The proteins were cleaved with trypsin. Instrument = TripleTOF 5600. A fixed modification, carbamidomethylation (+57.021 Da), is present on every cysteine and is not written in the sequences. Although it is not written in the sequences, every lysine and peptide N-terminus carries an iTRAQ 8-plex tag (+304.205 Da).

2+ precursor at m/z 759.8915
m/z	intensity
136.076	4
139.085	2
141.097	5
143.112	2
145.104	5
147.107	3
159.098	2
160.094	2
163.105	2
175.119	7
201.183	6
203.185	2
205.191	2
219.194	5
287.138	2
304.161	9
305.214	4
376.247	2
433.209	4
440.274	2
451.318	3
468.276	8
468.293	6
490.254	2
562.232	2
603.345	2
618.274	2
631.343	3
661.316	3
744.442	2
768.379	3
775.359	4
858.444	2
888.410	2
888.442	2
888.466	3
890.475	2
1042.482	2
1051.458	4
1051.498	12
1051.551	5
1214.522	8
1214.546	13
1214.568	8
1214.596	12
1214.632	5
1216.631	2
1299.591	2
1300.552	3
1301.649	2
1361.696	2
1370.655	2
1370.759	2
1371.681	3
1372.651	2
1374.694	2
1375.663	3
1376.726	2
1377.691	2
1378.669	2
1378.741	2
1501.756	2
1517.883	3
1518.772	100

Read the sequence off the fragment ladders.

The precursor m/z of 759.8915 at charge 2+ translates to a neutral mass of 1517.768 Da.

The y ions, taken from the C-terminus, build up from water plus a proton (19.018):
y1 175.119: +156.101 = R
y2 304.161: +129.042 = E
y3 433.209: +129.048 = E
y5 661.316: +228.107 = a gap, perhaps D + L/I, or E + V, or M + P
y6 775.359: +114.043 = N
y7 888.442: +113.083 = L/I
y8 1051.498: +163.056 = Y
Last y ion to MH+: 467.28 = Y with the terminal +304.21

b series read N-terminus first; origin at a proton (1.007):
b1 468.276: +467.269 = Y with the terminal +304.21
b2 631.343: +163.067 = Y

Together the steps give YYLN(228.107 Da)EER, with each open stretch written as its mass. Any L could be I.

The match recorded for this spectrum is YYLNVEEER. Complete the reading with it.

228.107 = VE (calculated 228.111)
Calculated mass 1517.767 Da; observed 1517.768 Da.

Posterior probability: 99%
Annotated peaks:
175.119 y1
304.161 y2
433.209 y3
661.316 y5
775.359 y6
888.442 y7
1051.498 y8
468.276 b1
631.343 b2
287.138 y2-NH3
603.345 a2
1518.772 precursor
136.076 imm. Y
305.214 cleaved tag